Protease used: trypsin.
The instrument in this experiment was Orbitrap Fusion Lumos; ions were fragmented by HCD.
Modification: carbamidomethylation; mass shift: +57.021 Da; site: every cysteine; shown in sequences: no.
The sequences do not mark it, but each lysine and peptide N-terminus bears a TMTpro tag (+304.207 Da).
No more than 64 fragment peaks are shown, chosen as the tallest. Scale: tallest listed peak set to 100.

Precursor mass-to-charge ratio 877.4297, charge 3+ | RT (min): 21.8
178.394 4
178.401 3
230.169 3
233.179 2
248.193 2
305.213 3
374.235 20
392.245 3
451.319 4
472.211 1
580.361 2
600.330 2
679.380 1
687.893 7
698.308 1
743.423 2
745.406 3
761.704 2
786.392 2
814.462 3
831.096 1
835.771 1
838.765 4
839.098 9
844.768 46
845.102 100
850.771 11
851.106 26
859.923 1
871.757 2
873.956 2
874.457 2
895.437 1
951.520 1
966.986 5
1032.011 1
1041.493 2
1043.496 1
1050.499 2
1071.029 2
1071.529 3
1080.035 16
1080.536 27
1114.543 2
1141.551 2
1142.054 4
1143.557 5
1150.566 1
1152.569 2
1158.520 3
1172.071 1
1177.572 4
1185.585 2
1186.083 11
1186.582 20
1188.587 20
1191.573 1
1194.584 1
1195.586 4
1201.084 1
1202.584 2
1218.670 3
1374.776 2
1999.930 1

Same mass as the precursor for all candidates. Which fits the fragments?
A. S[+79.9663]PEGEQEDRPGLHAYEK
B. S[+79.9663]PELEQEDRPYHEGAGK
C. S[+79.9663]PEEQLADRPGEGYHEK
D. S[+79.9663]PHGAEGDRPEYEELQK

Candidate A, S[+79.9663]PEGEQEDRPGLHAYEK. Looking at matched b and y ions, we get 14 for A, 5 for B, 6 for C and 3 for D.

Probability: 99%
What each peak is: 451.319 (y1), 580.361 (y2), 743.423 (y3), 814.462 (y4), 951.520 (y5), 1218.670 (y8), 1374.776 (y9), 687.893 (y9++), 745.406 (y10++), 873.956 (y12++), 966.986 (y14++), 1080.035 (y16++), 472.211 (b1), 698.308 (b3), 679.380 (y9-NH3++), 1071.029 (y16-H2O++), 1071.529 (y16-NH3++), 600.330 (b3-H3PO4), 786.392 (b5-H3PO4), 1043.496 (b7-H3PO4), 1158.520 (b8-H3PO4), 859.923 (b13-H3PO4++), 895.437 (b14-H3PO4++), 1041.493 (b16-H3PO4++), 844.768 (precursor-H3PO4+++), 871.757 (precursor-NH3+++), 305.213 (cleaved tag), 845.102 (precursor-H3PO4+++ M+1), 874.457 (y12++ M+1), 1080.536 (y16++ M+1)